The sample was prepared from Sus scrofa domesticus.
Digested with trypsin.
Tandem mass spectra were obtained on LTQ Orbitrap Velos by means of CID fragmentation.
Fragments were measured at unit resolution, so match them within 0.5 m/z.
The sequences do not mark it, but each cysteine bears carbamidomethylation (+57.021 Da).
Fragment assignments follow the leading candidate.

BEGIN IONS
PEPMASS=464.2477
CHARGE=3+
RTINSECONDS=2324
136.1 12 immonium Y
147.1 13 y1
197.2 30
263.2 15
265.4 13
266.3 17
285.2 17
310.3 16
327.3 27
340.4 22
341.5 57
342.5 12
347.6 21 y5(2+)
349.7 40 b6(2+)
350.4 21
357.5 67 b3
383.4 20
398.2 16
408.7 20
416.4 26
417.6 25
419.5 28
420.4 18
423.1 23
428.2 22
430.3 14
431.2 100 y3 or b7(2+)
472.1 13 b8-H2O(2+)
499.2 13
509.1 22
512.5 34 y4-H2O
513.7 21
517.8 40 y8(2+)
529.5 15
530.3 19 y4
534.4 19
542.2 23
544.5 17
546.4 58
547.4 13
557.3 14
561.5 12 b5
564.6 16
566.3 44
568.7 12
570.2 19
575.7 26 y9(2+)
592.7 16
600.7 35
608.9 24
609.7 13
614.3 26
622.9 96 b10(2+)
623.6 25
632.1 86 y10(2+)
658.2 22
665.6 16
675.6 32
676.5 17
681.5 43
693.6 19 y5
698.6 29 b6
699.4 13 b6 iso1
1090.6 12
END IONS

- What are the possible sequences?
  {"KLDFGHYVFHK": 0.99}

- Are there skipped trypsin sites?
  Number missed: 1, directly after K1.

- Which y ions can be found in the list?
  y1, y4, y5, y8, y9 and y10.

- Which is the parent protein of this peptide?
  CFAP97 domain containing 1 (A0A8D1S5G6), residues 26 to 36 (other genes whose proteins hold it: 2).